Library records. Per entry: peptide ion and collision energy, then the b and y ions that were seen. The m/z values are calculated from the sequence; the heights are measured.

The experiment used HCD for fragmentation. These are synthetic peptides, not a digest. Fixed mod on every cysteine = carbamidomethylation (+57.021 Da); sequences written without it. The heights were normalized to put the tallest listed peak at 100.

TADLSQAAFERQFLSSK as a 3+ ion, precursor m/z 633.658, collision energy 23
147.113[1] = y(1)
173.092[23] = b(2)
234.145[1] = y(2)
288.119[17] = b(3)
321.177[1] = y(3)
355.198[1] = y(6)^2+
401.203[4] = b(4)
433.248[1] = y(7)^2+
434.261[1] = y(4)
488.235[1] = b(5)
497.769[1] = y(8)^2+
571.304[2] = y(9)^2+
581.329[1] = y(5)
606.822[4] = y(10)^2+
616.294[1] = b(6)
642.341[8] = y(11)^2+
659.823[1] = b(12)^2+
687.331[1] = b(7)
706.370[11] = y(12)^2+
709.388[1] = y(6)
749.886[48] = y(13)^2+
758.368[1] = b(8)
806.428[21] = y(14)^2+
863.942[100] = y(15)^2+
865.489[1] = y(7)
899.460[9] = y(16)^2+
1141.600[1] = y(9)
1212.637[1] = y(10)

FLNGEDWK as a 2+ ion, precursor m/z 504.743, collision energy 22
147.113[2] = y(1)
261.160[37] = b(2)
333.192[16] = y(2)
374.667[2] = y(6)^2+
375.203[6] = b(3)
431.209[2] = y(7)^2+
432.224[1] = b(4)
448.219[2] = y(3)
561.267[1] = b(5)
577.262[2] = y(4)
634.283[15] = y(5)
676.294[6] = b(6)
748.326[100] = y(6)
861.410[11] = y(7)

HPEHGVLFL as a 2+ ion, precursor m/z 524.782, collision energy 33
132.102[38] = y(1)
235.119[10] = b(2)
279.170[71] = y(2)
279.625[39] = b(5)^2+
329.159[99] = b(6)^2+
364.162[7] = b(3)
385.701[65] = b(7)^2+
501.220[5] = b(4)
558.242[28] = b(5)
657.310[100] = b(6)
770.394[75] = b(7)
911.499[4] = y(8)
917.463[10] = b(8)

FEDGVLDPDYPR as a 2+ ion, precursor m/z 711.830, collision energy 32
175.119[3] = y(1)
272.172[8] = y(2)
277.118[16] = b(2)
392.145[7] = b(3)
435.235[29] = y(3)
449.167[6] = b(4)
548.235[3] = b(5)
550.262[1] = y(4)
647.315[100] = y(5)
661.319[1] = b(6)
762.342[14] = y(6)
776.346[1] = b(7)
875.426[26] = y(7)
974.494[3] = y(8)
1031.516[8] = y(9)
1146.543[16] = y(10)
1275.585[2] = y(11)

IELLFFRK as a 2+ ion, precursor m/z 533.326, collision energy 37
147.113[5] = y(1)
243.134[100] = b(2)
299.179[3] = y(4)^2+
303.214[4] = y(2)
355.721[6] = y(5)^2+
356.218[21] = b(3)
412.263[4] = y(6)^2+
450.282[15] = y(3)
476.784[3] = y(7)^2+
597.351[69] = y(4)
710.435[62] = y(5)
823.519[84] = y(6)
952.561[43] = y(7)

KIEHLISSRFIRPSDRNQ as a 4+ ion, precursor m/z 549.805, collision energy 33
147.076[27] = y(1)
242.186[4] = b(2)
261.119[1] = y(2)
358.670[1] = y(6)^2+
371.229[2] = b(3)
378.200[1] = y(9)^3+
417.220[4] = y(3)
430.234[1] = y(10)^3+
436.720[1] = y(7)^2+
459.244[1] = y(11)^3+
488.255[3] = y(12)^3+
494.296[2] = b(12)^3+
508.288[2] = b(4)
525.950[6] = y(13)^3+
532.247[1] = y(4)
563.645[12] = y(14)^3+
566.797[2] = y(9)^2+
594.000[1] = b(15)^3+
609.331[39] = y(15)^3+
621.372[2] = b(5)
652.345[100] = y(16)^3+
684.048[2] = b(17)^3+
688.363[1] = y(11)^2+
690.040[67] = y(17)^3+
716.332[5] = y(6)
731.879[2] = y(12)^2+
844.963[1] = y(14)^2+

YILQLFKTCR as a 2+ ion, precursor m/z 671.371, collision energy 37
175.119[20] = y(1)
277.155[91] = b(2)
335.150[12] = y(2)
356.184[4] = y(5)^2+
390.239[13] = b(3)
412.726[5] = y(6)^2+
436.197[33] = y(3)
476.755[7] = y(7)^2+
518.297[7] = b(4)
533.297[19] = y(8)^2+
564.292[45] = y(4)
589.839[5] = y(9)^2+
631.381[2] = b(5)
711.361[100] = y(5)
824.445[99] = y(6)
952.503[67] = y(7)
1065.587[89] = y(8)
1178.671[4] = y(9)

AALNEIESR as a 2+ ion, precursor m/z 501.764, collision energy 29
143.081[21] = b(2)
175.119[4] = y(1)
256.166[10] = b(3)
262.151[19] = y(2)
370.208[3] = b(4)
374.185[4] = y(6)^2+
391.194[31] = y(3)
430.727[12] = y(7)^2+
466.246[1] = y(8)^2+
499.251[5] = b(5)
504.278[40] = y(4)
633.320[44] = y(5)
747.363[100] = y(6)
860.447[36] = y(7)
931.484[4] = y(8)

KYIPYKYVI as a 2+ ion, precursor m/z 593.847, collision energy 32
132.102[26] = y(1)
231.170[29] = y(2)
292.166[63] = b(2)
405.250[81] = b(3)
502.302[24] = b(4)
522.329[29] = y(4)
665.366[36] = b(5)
782.445[100] = y(6)
793.461[26] = b(6)
895.529[45] = y(7)
956.524[17] = b(7)

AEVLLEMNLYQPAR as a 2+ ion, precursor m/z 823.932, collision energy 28
175.119[13] = y(1)
201.087[39] = b(2)
246.156[2] = y(2)
300.155[74] = b(3)
343.209[100] = y(3)
413.239[42] = b(4)
471.267[42] = y(4)
526.324[17] = b(5)
617.816[2] = y(10)^2+
634.331[51] = y(5)
655.366[19] = b(6)
674.358[3] = y(11)^2+
723.892[1] = y(12)^2+
747.415[19] = y(6)
786.407[7] = b(7)
861.458[45] = y(7)
900.450[7] = b(8)
992.498[59] = y(8)
1013.534[16] = b(9)
1121.541[82] = y(9)
1176.597[5] = b(10)
1234.625[52] = y(10)
1304.656[3] = b(11)
1347.709[14] = y(11)
1446.777[3] = y(12)

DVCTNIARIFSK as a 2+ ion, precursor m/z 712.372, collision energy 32
147.113[30] = y(1)
215.103[41] = b(2)
234.145[61] = y(2)
375.133[33] = b(3)
381.213[30] = y(3)
417.763[1] = y(7)^2+
465.727[16] = b(8)^2+
476.181[5] = b(4)
494.297[12] = y(4)
522.269[3] = b(9)^2+
525.309[8] = y(9)^2+
590.224[6] = b(5)
595.803[1] = b(10)^2+
605.324[100] = y(10)^2+
650.398[22] = y(5)
654.858[22] = y(11)^2+
721.436[73] = y(6)
774.345[1] = b(7)
834.520[35] = y(7)
930.446[21] = b(8)
948.562[56] = y(8)
1043.530[21] = b(9)
1049.610[76] = y(9)
1190.599[28] = b(10)
1209.641[55] = y(10)
1277.631[13] = b(11)

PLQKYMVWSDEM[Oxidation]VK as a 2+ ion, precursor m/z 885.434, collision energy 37
147.113[41] = y(1)
211.144[82] = b(2)
246.181[32] = y(2)
339.203[100] = b(3)
393.217[20] = y(3)
467.298[21] = b(4)
522.259[28] = y(4)
624.808[6] = b(10)^2+
630.361[31] = b(5)
637.286[9] = y(5)
724.318[31] = y(6)
761.401[21] = b(6)
860.470[20] = b(7)
910.398[41] = y(7)
1009.466[22] = y(8)
1140.506[20] = y(9)
1303.570[20] = y(10)

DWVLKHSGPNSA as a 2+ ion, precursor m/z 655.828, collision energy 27
177.087[4] = y(2)
291.130[2] = y(3)
302.114[100] = b(2)
388.183[13] = y(4)
399.199[1] = y(8)^2+
401.182[47] = b(3)
445.204[10] = y(5)
455.741[6] = y(9)^2+
462.240[2] = b(8)^2+
505.275[39] = y(10)^2+
510.767[2] = b(9)^2+
514.266[7] = b(4)
532.236[8] = y(6)
567.788[21] = b(10)^2+
598.315[33] = y(11)^2+
611.304[20] = b(11)^2+
669.295[23] = y(7)
797.390[33] = y(8)
866.452[9] = b(7)
910.474[54] = y(9)
923.473[9] = b(8)
1009.543[29] = y(10)
1020.526[1] = b(9)
1134.569[2] = b(10)

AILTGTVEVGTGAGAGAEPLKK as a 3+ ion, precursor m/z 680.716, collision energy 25
147.113[3] = y(1)
185.128[47] = b(2)
298.213[17] = b(3)
399.260[12] = b(4)
456.282[2] = b(5)
485.345[5] = y(4)
499.785[2] = y(11)^2+
578.820[6] = y(13)^2+
628.354[8] = y(14)^2+
692.875[15] = y(15)^2+
742.409[18] = y(16)^2+
792.933[16] = y(17)^2+
821.444[82] = y(18)^2+
870.504[5] = y(9)
871.968[100] = y(19)^2+
928.510[78] = y(20)^2+
998.563[3] = y(11)
1156.632[4] = y(13)